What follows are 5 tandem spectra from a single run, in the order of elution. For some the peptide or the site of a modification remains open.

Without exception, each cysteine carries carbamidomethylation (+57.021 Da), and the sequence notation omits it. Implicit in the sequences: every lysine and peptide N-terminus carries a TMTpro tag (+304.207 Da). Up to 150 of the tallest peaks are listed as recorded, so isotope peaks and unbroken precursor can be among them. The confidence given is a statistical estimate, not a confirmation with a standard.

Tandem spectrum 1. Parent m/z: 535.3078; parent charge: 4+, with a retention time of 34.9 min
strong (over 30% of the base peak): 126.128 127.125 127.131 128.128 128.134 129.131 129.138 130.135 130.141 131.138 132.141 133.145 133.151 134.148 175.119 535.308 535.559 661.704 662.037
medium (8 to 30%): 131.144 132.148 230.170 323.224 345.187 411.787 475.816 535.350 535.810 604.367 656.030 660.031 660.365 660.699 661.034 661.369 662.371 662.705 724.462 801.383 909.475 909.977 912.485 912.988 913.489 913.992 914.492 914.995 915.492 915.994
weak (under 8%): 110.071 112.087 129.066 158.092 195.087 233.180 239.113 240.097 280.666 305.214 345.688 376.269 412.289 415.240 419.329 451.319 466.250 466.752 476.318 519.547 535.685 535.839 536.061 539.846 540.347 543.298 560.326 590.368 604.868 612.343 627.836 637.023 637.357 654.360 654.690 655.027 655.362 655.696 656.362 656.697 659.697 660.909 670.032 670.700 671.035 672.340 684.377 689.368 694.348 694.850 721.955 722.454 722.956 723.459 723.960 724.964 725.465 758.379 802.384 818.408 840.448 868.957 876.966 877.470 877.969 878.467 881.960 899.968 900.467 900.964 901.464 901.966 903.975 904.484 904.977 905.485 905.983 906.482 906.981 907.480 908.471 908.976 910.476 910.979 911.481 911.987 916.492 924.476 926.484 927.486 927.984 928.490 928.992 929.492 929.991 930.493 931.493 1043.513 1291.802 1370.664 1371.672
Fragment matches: no assignments
Possible sequences: none found

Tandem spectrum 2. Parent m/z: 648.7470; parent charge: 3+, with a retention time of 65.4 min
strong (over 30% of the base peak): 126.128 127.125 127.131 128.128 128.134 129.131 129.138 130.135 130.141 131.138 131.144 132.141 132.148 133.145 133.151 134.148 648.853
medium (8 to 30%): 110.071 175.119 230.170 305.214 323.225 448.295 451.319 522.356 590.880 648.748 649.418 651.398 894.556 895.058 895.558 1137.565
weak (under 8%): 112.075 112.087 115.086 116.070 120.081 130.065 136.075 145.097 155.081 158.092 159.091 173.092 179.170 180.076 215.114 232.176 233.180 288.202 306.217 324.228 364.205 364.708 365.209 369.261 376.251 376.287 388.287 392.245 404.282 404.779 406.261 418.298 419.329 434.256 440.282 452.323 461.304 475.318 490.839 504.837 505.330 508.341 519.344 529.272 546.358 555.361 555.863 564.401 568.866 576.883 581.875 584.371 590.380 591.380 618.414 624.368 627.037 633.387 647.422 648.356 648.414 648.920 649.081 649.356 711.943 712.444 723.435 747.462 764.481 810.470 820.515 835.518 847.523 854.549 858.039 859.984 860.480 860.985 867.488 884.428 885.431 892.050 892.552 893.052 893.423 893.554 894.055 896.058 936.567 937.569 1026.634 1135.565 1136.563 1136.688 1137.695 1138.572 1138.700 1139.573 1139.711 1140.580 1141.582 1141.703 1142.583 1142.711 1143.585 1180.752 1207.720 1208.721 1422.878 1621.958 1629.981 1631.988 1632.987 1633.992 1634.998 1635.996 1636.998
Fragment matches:
* 126.13 = reporter ion
* 127.13 = reporter ion
* 128.13 = reporter ion
* 129.13 = reporter ion
* 129.14 = reporter ion
* 131.14 = reporter ion
* 131.14 = reporter ion
* 128.13 = reporter ion
* 130.14 = reporter ion
* 133.15 = reporter ion
* 130.14 = reporter ion
* 133.15 = reporter ion
* 134.15 = reporter ion
* 132.14 = reporter ion
* 132.15 = reporter ion
* 127.13 = reporter ion
* 451.32 = y1
* 648.75 = p³⁺
* 305.21 = whole tag
* 522.36 = y2
* 649.42 = p³⁺ 2nd isotope
* 590.88 = b6²⁺
* 651.40 = y3
* 448.30 = b3²⁺
* 555.36 = b5²⁺
* 764.48 = y4
* 711.94 = b8²⁺
* 649.08 = p³⁺ isotope
* 936.57 = y6
* 591.38 = b6²⁺ isotope
* 504.84 = b4²⁺
* 1136.69 = y8
* 835.52 = y5
* 505.33 = y2-NH3
* 1137.70 = y8 isotope
* 452.32 = y1 isotope
* 1207.72 = y9
* 581.88 = b6-H2O²⁺
* 369.26 = b1²⁺
* 555.86 = b5²⁺ isotope
* 1180.75 = b6
* 633.39 = y3-H2O
* 546.36 = b5-H2O²⁺
* 747.46 = b9²⁺
* 937.57 = y6 isotope
* 712.44 = b8²⁺ isotope
* 306.22 = whole tag isotope
* 1208.72 = y9 isotope
* 1422.88 = b8
* 1138.70 = y8 2nd isotope
Possible sequences: {"KASITALEAK": "almost certain, 99%"}
Elemental formula: C69[13C]21H157N15[15N]6O24; Protein's organism: Homo sapiens; Specificity: one end was not made by the enzyme

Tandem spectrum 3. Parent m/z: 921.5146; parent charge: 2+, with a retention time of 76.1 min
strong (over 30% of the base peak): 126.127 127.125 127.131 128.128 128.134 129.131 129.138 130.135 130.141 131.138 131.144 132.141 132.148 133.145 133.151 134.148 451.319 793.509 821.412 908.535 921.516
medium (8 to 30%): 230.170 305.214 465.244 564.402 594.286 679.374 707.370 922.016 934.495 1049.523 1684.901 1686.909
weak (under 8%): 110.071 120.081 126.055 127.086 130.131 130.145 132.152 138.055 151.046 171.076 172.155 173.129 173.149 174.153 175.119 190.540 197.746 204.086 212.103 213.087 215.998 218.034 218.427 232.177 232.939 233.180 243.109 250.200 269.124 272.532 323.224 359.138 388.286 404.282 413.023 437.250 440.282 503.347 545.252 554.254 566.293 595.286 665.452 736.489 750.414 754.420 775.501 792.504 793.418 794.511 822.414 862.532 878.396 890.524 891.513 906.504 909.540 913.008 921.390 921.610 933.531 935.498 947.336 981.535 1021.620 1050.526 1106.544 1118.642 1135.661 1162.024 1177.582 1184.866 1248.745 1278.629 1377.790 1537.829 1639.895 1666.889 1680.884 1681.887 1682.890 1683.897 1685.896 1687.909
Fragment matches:
* 130.14 = reporter ion
* 128.13 = reporter ion
* 130.14 = reporter ion
* 132.14 = reporter ion
* 129.14 = reporter ion
* 133.15 = reporter ion
* 126.13 = reporter ion
* 133.15 = reporter ion
* 127.13 = reporter ion
* 131.14 = reporter ion
* 131.14 = reporter ion
* 128.13 = reporter ion
* 129.13 = reporter ion
* 127.13 = reporter ion
* 132.15 = reporter ion
* 921.52 = p²⁺
* 134.15 = reporter ion
* 821.41 = b4
* 908.54 = y6
* 451.32 = y1
* 793.51 = y5
* 1049.52 = b6
* 594.29 = b2
* 934.50 = b5
* 707.37 = b3
* 305.21 = whole tag
* 922.02 = p²⁺ isotope
* 465.24 = b1
* 564.40 = y2
* 679.37 = a3
* 1135.66 = y8
* 665.45 = y3
* 1050.53 = b6 isotope
* 906.50 = a5
* 566.29 = a2
* 1021.62 = y7
* 1177.58 = b8
* 822.41 = b4 isotope
* 909.54 = y6 isotope
* 794.51 = y5 isotope
* 736.49 = y4
* 793.42 = a4
* 891.51 = y6-NH3
* 130.15 = reporter ion
* 1278.63 = b9
* 913.01 = p-NH3²⁺
* 935.50 = b5 isotope
* 890.52 = y6-H2O
* 132.15 = reporter ion
* 1106.54 = b7
* 595.29 = b2 isotope
* 775.50 = y5-H2O
* 1248.75 = y9
* 1377.79 = y10
* 1118.64 = y8-NH3
* 437.25 = a1
* 130.13 = reporter ion
Possible sequences: {"CEININ[+0.9840]GATLK": "almost certain, 99%"}
Elemental formula: C67[13C]14H138N16[15N]4O25S; Protein's organism: Homo sapiens

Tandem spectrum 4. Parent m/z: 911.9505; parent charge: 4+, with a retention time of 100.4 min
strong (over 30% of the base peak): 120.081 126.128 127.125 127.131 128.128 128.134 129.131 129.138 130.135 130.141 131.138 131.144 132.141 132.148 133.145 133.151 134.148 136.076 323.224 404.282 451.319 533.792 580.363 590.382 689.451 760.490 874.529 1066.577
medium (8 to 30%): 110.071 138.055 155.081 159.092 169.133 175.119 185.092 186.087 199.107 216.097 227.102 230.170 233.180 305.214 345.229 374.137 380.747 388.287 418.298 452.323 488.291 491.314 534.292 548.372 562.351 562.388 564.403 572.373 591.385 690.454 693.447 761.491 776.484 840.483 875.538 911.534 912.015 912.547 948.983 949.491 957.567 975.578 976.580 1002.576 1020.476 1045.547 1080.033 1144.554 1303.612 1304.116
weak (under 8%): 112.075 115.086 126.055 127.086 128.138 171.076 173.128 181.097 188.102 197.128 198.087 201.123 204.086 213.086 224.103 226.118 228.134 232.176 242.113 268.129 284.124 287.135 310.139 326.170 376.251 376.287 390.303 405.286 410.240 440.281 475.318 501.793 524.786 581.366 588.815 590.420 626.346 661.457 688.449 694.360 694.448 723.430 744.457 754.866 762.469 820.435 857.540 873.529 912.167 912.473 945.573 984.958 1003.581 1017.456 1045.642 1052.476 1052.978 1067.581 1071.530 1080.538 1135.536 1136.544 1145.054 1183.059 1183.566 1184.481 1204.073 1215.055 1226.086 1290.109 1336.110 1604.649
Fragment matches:
* 130.14 = reporter ion
* 132.14 = reporter ion
* 133.15 = reporter ion
* 128.13 = reporter ion
* 127.13 = reporter ion
* 130.14 = reporter ion
* 129.14 = reporter ion
* 129.13 = reporter ion
* 133.15 = reporter ion
* 128.13 = reporter ion
* 131.14 = reporter ion
* 134.15 = reporter ion
* 451.32 = y1
* 131.14 = reporter ion
* 127.13 = reporter ion
* 132.15 = reporter ion
* 126.13 = reporter ion
* 689.45 = b4
* 590.38 = b3
* 136.08 = imm. Y
* 760.49 = b5
* 580.36 = y2
* 120.08 = imm. F
* 404.28 = b1
* 874.53 = b6
* 533.79 = y6²⁺
* 1066.58 = y6
* 305.21 = whole tag
* 1002.58 = y6-CH4SO
* 975.58 = b7
* 491.31 = b2
* 693.45 = y3
* 562.35 = y2-H2O
* 199.11 = internal-TP
* 374.14 = internal-PEM[+15.9949]
* 169.13 = internal-PV-CO
* 776.48 = y4-CH4SO
* 840.48 = y4
* 216.10 = internal-NT
* 186.09 = internal-AN
* 534.29 = y6²⁺ isotope
* 452.32 = y1 isotope
* 227.10 = internal-PE
* 761.49 = b5 isotope
* 572.37 = b3-H2O
* 976.58 = b7 isotope
* 185.09 = internal-PS
* 155.08 = internal-GP
* 957.57 = b7-H2O
* 875.54 = b6 isotope
* 1020.48 = y14-CH4SO²⁺
* 591.39 = b3 isotope
* 690.45 = b4 isotope
* 562.39 = a3
* 242.11 = internal-PSG
* 1052.48 = y14²⁺
* 1003.58 = y6-CH4SO isotope
* 376.29 = a1
* 224.10 = internal-PSG-H2O
* 1215.06 = y17²⁺
* 181.10 = internal-TP-H2O
* 197.13 = internal-PV
* 326.17 = internal-PVE
* 1052.98 = y14²⁺ isotope
* 287.14 = internal-ANT
* 524.79 = y6-H2O²⁺
* 501.79 = y6-CH4SO²⁺
* 226.12 = internal-QP
* 1067.58 = y6 isotope
* 198.09 = internal-NT-H2O
* 1183.06 = y17-CH4SO²⁺
* 661.46 = a4
* 581.37 = y2 isotope
* 188.10 = internal-NT-CO
* 694.45 = y3 isotope
* 588.82 = y7-H2O²⁺
* 127.09 = internal-GP-CO
* 1183.57 = y17-CH4SO²⁺ isotope
* 128.14 = reporter ion
* 405.29 = b1 isotope
Possible sequences: {"VSVVANTPSGPVEAFDFDEYQPEM[+15.9949]LEK plus a sodium ion in place of a proton (+21.982 Da), site not determined": "highly likely, 90%"}
Protein's organism: Homo sapiens

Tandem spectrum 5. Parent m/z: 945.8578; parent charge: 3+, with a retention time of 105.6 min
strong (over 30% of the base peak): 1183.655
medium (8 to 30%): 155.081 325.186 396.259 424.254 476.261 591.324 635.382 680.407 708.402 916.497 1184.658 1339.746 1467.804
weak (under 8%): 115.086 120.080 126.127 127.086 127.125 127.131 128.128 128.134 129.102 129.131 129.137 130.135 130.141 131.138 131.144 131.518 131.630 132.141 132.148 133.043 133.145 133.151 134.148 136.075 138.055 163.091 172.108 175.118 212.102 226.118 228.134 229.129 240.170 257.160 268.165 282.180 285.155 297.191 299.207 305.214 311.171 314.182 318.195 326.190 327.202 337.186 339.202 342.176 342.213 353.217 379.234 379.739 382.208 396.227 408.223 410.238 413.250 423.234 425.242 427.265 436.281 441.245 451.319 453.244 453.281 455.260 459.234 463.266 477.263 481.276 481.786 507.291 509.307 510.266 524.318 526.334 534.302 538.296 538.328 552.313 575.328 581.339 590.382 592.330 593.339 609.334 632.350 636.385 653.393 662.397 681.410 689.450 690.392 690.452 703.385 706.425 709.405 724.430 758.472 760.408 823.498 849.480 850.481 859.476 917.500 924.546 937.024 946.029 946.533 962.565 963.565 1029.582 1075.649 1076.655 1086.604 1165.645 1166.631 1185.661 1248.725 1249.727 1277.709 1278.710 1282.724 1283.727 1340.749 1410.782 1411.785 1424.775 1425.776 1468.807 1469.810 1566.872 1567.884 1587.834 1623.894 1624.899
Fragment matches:
* 635.38 = y2-H2O
* 689.45 = b4
* 849.48 = b5
* 962.57 = b6
* 131.14 = reporter ion
* 133.15 = reporter ion
* 120.08 = imm. F
* 134.15 = reporter ion
* 127.13 = reporter ion
* 130.14 = reporter ion
* 451.32 = y1
* 129.13 = reporter ion
* 133.15 = reporter ion
* 1075.65 = b7
* 590.38 = b3
* 132.15 = reporter ion
* 724.43 = y3
* 1277.71 = b9
* 129.14 = reporter ion
* 126.13 = reporter ion
* 636.39 = y2-H2O isotope
* 128.13 = reporter ion
* 132.14 = reporter ion
* 1248.73 = y9
* 130.14 = reporter ion
* 127.13 = reporter ion
* 131.14 = reporter ion
* 128.13 = reporter ion
* 1424.78 = b10
* 136.08 = imm. Y
* 963.57 = b6 isotope
* 850.48 = b5 isotope
* 924.55 = y5
* 133.04 = imm. C(cam)
* 823.50 = y4
* 1076.66 = b7 isotope
* 1278.71 = b9 isotope
* 305.21 = whole tag
* 1587.83 = b11
* 1249.73 = y9 isotope
* 690.45 = b4 isotope
* 653.39 = y2
* 1425.78 = b10 isotope
* 327.20 = y2²⁺
Possible sequences: {"ATLVCLISDFYPGAVTVAW[+15.9949]K": "about even, 40%"}

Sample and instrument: Sample organism: Homo sapiens. The digestion used trypsin. Acquisition details: instrument Orbitrap Exploris 480, fragmentation HCD.